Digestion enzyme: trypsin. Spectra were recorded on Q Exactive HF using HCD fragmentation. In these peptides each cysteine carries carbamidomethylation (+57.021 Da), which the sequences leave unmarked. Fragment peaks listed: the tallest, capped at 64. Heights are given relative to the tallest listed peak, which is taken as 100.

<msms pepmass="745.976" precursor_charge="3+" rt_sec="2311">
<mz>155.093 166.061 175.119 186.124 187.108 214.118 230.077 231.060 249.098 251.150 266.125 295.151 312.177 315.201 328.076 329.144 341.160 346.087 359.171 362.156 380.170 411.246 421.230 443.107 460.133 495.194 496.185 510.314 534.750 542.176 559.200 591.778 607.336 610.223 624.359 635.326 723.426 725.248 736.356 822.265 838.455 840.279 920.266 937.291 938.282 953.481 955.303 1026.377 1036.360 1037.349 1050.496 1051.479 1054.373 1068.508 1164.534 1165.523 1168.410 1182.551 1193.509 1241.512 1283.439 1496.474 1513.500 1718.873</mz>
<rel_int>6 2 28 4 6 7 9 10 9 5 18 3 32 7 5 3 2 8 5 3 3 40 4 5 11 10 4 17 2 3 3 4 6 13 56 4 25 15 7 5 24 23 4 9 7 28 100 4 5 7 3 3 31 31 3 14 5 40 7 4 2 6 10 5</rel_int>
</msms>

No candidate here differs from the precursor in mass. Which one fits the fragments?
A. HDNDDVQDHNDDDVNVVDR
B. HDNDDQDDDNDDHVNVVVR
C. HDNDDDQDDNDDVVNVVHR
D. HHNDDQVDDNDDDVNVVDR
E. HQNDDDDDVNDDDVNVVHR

Which one? E, HQNDDDDDVNDDDVNVVHR. Totals of matched b and y ions: 1 for A, 4 for B, 9 for C, 1 for D and 22 for E.

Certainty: very high
Fragment ions:
y1: 175.119
VN-CO internal: 186.124
VN internal: 214.118
ND internal: 230.077
DD internal: 231.060
b2-NH3: 249.098
b2: 266.125
y2-NH3: 295.151
y2: 312.177
DVN internal: 329.144
DDD internal: 346.087
b3-H2O: 362.156
b3: 380.170
y3: 411.246
NDDD internal: 460.133
b4: 495.194
y4: 510.314
y10++: 591.778
y5-NH3: 607.336
b5: 610.223
y5: 624.359
y6: 723.426
b6: 725.248
b7-H2O: 822.265
y7: 838.455
b7: 840.279
b8-H2O: 937.291
b8-NH3: 938.282
y8: 953.481
b8: 955.303
a9: 1026.377
b9-H2O: 1036.360
b9-NH3: 1037.349
y9-H2O: 1050.496
y9-NH3: 1051.479
b9: 1054.373
y9: 1068.508
y10-H2O: 1164.534
y10-NH3: 1165.523
b10: 1168.410
y10: 1182.551
b11: 1283.439
b13-NH3: 1496.474
b13: 1513.500